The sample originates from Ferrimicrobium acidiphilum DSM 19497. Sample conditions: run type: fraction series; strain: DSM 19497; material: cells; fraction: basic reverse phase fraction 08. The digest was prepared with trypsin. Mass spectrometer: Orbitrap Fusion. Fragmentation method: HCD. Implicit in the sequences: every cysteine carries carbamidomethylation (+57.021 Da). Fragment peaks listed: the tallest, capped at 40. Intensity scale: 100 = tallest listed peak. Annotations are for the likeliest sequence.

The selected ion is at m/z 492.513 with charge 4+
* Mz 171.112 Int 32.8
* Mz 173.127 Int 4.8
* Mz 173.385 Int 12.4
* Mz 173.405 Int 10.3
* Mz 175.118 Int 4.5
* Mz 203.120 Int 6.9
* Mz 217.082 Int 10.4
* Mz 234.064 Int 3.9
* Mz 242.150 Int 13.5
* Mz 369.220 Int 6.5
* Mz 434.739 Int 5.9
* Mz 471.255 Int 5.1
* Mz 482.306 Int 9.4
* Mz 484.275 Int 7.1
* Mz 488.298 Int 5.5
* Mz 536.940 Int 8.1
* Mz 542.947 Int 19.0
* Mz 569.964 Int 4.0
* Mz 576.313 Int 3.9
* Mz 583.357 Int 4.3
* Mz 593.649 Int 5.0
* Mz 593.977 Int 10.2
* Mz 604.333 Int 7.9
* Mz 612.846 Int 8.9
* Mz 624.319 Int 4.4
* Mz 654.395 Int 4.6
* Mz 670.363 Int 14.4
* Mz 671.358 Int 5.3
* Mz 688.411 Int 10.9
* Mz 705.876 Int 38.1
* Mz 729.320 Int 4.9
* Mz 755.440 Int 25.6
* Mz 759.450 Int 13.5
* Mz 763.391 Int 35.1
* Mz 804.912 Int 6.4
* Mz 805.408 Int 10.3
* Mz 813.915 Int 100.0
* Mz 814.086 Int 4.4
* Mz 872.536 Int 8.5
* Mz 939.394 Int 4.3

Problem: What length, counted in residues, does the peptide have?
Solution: It contains 19 residues.

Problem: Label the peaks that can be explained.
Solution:
175.12 y1
488.30 y4
688.41 y6
759.45 y7
872.54 y8
612.85 y11^2+
670.36 y12^2+
705.88 y13^2+
763.39 y14^2+
813.92 y15^2+
542.95 y15^3+
171.11 b2
242.15 b3
604.33 y11-17^2+
804.91 y15-18^2+
805.41 y15-17^2+
217.08 internal TD

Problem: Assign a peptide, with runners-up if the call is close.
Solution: AVAVTDADQSHLASIANKR
Est. probability: 0.99

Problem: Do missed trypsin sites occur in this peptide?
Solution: 1; cleavage was missed after K18.

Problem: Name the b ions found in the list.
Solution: b2 and b3.

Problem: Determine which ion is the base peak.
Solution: m/z 813.915 is assigned as y15^2+, that is, the last 15 residues (TDADQSHLASIANKR), charge 2+.

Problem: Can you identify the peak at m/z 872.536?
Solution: m/z 872.536, ion y8, the last 8 residues (LASIANKR), charge 1+.